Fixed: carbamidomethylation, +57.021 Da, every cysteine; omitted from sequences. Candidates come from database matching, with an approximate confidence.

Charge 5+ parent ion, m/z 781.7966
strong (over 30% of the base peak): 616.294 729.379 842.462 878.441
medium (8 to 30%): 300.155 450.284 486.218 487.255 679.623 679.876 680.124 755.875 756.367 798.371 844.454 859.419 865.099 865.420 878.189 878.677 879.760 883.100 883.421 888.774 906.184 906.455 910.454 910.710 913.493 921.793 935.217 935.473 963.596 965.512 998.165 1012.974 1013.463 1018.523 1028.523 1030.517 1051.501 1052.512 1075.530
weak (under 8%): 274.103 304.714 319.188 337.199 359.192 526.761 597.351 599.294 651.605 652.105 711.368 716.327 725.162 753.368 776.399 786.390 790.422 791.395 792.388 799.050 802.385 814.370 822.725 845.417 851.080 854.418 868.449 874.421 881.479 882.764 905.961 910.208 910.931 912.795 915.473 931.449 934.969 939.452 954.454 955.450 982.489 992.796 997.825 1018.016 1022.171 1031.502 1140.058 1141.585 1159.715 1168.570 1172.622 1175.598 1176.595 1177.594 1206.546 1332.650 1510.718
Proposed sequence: AKHLFTSESVSEGHPDKIADQISDAVLDAILEQDPK as its M+1 isotope
Est. probability: 85%
Modified residues: none
Formula: C170H271N45O60
Calculated monoisotopic mass: 3902.9538 Da
Bonds covered: 19 of 35
Precursor neutral mass: 3903.947 Da (M+1 peak)
Assigned peaks: y3 +DPK 359.192, y4 +Q 487.255, y5 +E 616.294, y6 +L 729.379, y7 +I 842.462, y8 +A 913.493, y9 +D 1028.523, y17 2+ 935.473, y23 3+ 844.454, y25 3+ +EG 906.455, b3 +AKH 337.199, b4 +L 450.284, b5 +F 597.351, b14 1510.718, b14 2+ 755.875, b18 2+ 982.489, b19 2+ +A 1018.016, b20 2+ +D 1075.530, b24 3+ 865.099, b25 2+ +A 1332.650, b25 3+ 888.774, b26 3+ +V 921.793, b28 3+ +LD 997.825, y6-H2O 711.368, y19-H2O 2+ 1018.523, b3-H2O 319.188, internal SEG 274.103, internal IAD 300.155, internal LEQD 486.218, b28 3+ 13C 998.165

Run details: Proteolytic enzyme: trypsin. Instrument: Q Exactive; fragmentation: HCD.